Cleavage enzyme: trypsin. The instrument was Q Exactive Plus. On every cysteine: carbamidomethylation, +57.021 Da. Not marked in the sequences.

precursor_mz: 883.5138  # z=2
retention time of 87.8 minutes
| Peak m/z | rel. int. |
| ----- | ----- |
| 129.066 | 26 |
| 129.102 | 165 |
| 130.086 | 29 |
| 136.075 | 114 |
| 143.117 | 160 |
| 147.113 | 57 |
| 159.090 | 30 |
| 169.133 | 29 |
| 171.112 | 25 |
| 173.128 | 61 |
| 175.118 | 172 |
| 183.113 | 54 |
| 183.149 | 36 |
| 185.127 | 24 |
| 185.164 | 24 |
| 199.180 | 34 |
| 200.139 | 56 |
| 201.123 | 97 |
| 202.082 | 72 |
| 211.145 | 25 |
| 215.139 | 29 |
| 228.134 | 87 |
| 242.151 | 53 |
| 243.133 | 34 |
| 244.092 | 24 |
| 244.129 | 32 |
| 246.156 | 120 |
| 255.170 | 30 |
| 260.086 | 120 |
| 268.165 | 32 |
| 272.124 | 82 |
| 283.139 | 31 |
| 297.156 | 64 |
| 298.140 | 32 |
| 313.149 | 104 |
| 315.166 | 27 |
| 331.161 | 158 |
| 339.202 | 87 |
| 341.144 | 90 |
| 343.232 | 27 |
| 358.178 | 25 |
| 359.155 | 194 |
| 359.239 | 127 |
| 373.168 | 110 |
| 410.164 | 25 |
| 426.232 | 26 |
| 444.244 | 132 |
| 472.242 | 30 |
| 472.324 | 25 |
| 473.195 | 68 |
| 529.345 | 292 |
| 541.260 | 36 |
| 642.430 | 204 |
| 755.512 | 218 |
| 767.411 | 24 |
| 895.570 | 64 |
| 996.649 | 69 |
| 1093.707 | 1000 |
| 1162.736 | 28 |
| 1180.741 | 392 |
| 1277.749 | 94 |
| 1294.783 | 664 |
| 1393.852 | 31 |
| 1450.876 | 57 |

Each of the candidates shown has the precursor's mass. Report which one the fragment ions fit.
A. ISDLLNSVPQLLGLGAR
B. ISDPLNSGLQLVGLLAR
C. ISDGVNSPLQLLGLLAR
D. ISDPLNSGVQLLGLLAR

The answer is C, ISDGVNSPLQLLGLLAR.

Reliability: 99%
Peak labels:
- int. LG-28, 143.117
- int. LG, 171.112
- a2, 173.128
- y1, 175.118
- b2-18, 183.113
- int. PL-28, 183.149
- int. LA, 185.127
- b2, 201.123
- int. NS, 202.082
- int. PL, 211.145
- int. LQ, 242.151
- y2, 246.156
- int. SDG, 260.086
- int. DGV, 272.124
- b3-18, 298.140
- int. PLQ, 339.202
- int. SDGV, 359.155
- y3, 359.239
- b4, 373.168
- int. SPLQ, 426.232
- a5, 444.244
- b5, 472.242
- y4, 472.324
- y5, 529.345
- y6, 642.430
- y7, 755.512
- y9, 996.649
- y10, 1093.707
- y11-18, 1162.736
- y11, 1180.741
- y12-17, 1277.749
- y12, 1294.783
- y13, 1393.852
- y14, 1450.876